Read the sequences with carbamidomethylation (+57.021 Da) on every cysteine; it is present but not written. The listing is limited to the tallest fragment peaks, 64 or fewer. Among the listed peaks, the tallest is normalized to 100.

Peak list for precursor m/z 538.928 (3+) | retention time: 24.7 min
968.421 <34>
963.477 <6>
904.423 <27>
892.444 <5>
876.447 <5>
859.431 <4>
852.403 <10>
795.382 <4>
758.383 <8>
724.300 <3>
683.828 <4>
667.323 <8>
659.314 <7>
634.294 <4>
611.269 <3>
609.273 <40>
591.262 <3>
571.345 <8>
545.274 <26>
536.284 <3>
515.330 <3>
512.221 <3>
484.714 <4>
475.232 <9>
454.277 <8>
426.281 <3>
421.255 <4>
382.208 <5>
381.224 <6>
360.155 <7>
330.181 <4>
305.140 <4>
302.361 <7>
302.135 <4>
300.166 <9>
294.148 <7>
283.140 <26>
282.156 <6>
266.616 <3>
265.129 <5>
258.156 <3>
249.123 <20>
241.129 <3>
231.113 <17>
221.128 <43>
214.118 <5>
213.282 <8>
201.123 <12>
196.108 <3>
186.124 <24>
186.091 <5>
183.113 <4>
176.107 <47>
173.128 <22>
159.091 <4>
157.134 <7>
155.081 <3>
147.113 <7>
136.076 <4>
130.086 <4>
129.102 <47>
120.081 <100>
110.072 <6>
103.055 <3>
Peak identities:
147.113  y1
294.148  y2
512.221  y4
609.273  y5
305.140  y5^2
724.300  y6
968.421  y8
484.714  y8^2
634.294  y11^2
683.828  y12^2
249.123  b2
129.102  y1-H2O
130.086  y1-NH3
545.274  y5-CH4SO
591.262  y5-H2O
904.423  y8-CH4SO
231.113  b2-H2O
330.181  b3-H2O
221.128  a2
173.128  internal TV-CO
183.113  internal TV-H2O
186.124  internal GK
201.123  internal TV
214.118  internal VN
300.166  internal NGK
360.155  internal PFD
120.081  imm(F)
Peptide candidates:
* FTVNGKPFDPSMM[Oxidation]K, 95%
PTMs: oxidation on M13; Elemental formula: C72H111N17O21S2; Calculated mass: 1613.7582 Da; Cleavages seen: 8 of 13; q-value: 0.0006

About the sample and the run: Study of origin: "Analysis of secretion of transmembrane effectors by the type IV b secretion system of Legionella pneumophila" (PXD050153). Organism of origin: Legionella pneumophila. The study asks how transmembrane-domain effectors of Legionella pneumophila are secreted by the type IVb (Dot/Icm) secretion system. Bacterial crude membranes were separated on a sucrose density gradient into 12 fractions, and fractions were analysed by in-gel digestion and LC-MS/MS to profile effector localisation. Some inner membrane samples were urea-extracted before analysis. Enzyme used for proteolysis: trypsin. Recorded with HCD fragmentation (instrument: Q Exactive).